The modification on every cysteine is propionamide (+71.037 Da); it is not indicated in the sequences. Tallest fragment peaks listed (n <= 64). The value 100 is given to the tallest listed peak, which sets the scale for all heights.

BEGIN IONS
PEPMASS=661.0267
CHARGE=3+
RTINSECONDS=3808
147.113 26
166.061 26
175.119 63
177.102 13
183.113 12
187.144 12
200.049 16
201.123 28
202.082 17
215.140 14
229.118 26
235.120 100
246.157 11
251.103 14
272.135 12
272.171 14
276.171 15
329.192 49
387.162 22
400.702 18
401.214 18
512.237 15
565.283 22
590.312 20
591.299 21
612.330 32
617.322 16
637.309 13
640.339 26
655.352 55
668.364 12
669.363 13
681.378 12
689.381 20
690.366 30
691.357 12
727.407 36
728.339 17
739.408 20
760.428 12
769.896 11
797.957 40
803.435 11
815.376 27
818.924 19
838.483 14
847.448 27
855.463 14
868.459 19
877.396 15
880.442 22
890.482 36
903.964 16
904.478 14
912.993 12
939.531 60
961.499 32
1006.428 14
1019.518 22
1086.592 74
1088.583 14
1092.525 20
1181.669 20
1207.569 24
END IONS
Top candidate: RDDKERPPFIPEGVVAR (99%)
Molecular formula: C87H141N27O26
Precursor error: +2.1 ppm
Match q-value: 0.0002
From protein: GTP-binding protein 4 (GTPBP4, Q9BZE4)
Location: 368-384
Neutral mass: 1980.058 Da
Order taken from the database: K4-R6, P7-I10, P11-V14
Peaks accounted for:
m/z 175.119: y1
m/z 246.157: y2
m/z 272.135: b2
m/z 387.162: b3
m/z 400.702: b6 2+
m/z 655.352: precursor-NH3 3+
m/z 727.407: y7
m/z 797.957: y14 2+
m/z 818.924: b14 2+
m/z 855.463: y15 2+
m/z 868.459: b15 2+
m/z 904.478: y16-NH3 2+
m/z 912.993: y16 2+
m/z 1181.669: y11

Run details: Biological source: Homo sapiens. Proteins were subjected to digestion with trypsin. Instrument: Q Exactive HF, HCD.